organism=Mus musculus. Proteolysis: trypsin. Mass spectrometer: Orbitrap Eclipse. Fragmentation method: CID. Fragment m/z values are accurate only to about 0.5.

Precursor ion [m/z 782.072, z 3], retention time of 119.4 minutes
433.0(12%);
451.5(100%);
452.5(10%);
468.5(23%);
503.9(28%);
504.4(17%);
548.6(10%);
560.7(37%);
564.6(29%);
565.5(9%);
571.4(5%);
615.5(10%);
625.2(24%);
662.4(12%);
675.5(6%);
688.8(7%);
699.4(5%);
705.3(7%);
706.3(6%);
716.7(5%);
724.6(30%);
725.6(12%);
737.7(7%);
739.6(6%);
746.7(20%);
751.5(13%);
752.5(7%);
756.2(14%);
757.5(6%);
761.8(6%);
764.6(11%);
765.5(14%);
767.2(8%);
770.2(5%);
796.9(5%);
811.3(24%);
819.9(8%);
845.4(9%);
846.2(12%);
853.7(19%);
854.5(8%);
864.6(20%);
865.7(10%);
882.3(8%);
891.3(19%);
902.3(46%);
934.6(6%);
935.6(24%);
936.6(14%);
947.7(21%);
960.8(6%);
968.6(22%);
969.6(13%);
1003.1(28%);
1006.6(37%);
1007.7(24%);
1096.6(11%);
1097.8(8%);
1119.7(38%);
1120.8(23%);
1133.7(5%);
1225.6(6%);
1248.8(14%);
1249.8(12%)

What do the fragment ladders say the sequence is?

The neutral mass of the precursor (m/z 782.072, 3+) is 2343.194 Da.

y series | from C-terminus | start H2O + H+ (19.018):
y1 451.5: +432.5 = K(+304.21)
y2 564.6: +113.1 = L/I
y3 724.6: +160.0 = C(+57.02)
y4 853.7: +129.1 = E
y5 968.6: +114.9 = D
y6 1096.6: +128.0 = Q
y7 1225.6: +129.0 = E
What is left from the last y ion to MH+: 1118.6 = an open gap

b series read N-terminus first; origin at a proton (1.007):
b 751.5: +750.5 = an open gap
b 864.6: +113.1 = L/I
b 935.6: +71.0 = A
b 1006.6: +71.0 = A
b 1119.7: +113.1 = L/I
b 1248.8: +129.1 = E

From these steps alone: <gap 750.5>LAALEQDEC(+57.02)LK(+304.21). Any L could be I.

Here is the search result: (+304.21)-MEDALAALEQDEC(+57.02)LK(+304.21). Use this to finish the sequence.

750.5 Da is (+304.21)-MEDA, whose residues add up to 750.354.
Whole peptide: calculated 2343.195 Da, measured 2343.194.

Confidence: secure, 99%
Annotated peaks: y1 = 451.5 | y2 = 564.6 | y3 = 724.6 | y4 = 853.7 | y5 = 968.6 | y6 = 1096.6 | y7 = 1225.6 | b4 = 751.5 | b5 = 864.6 | b6 = 935.6 | b7 = 1006.6 | b7++ = 503.9 | b8 = 1119.7 | b8++ = 560.7 | b9 = 1248.8 | b9++ = 625.2 | b11++ = 746.7 | b12++ = 811.3 | b13++ = 891.3 | b14++ = 947.7 | b3-H2O = 662.4 | b11-H2O++ = 737.7 | y1 iso1 = 452.5 | y3 iso1 = 725.6 | b4 iso1 = 752.5 | y4 iso1 = 854.5 | b5 iso1 = 865.7 | b6 iso1 = 936.6 | y5 iso1 = 969.6 | b7 iso1 = 1007.7 | y6 iso1 = 1097.8 | b8 iso1 = 1120.8 | b9 iso1 = 1249.8